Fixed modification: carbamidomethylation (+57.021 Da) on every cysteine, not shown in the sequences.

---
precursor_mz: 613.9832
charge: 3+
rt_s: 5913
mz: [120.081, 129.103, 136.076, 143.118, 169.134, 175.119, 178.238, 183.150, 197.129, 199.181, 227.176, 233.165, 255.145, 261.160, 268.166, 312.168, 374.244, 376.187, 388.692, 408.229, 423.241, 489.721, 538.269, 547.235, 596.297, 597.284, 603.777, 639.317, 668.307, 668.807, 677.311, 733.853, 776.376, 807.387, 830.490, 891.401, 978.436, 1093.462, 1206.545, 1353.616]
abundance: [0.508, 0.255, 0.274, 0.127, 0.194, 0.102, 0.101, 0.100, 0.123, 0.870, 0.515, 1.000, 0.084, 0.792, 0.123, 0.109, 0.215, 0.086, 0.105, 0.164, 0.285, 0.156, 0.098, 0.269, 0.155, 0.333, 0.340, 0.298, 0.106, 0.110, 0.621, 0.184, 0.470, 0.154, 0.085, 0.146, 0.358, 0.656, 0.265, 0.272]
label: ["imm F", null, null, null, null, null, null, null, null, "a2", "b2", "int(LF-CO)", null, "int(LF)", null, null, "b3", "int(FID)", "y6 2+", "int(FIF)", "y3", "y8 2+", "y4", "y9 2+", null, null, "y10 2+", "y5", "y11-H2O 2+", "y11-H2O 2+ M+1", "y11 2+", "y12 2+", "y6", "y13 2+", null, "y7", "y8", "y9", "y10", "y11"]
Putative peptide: ILFIFIDSDHTDNQR(+6)
Match confidence: very strong, 99%
Precursor error: +1.0 ppm
Cleavages seen: 11 of 14
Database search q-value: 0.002
Protein match: Protein disulfide-isomerase (P4HB, P07237)
Precursor neutral mass: 1838.928 Da

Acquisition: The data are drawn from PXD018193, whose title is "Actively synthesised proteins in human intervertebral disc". In terms of species, the sample is from Homo sapiens. Proteins were proteolysed with trypsin. Run on Orbitrap Fusion Lumos, fragmented with HCD.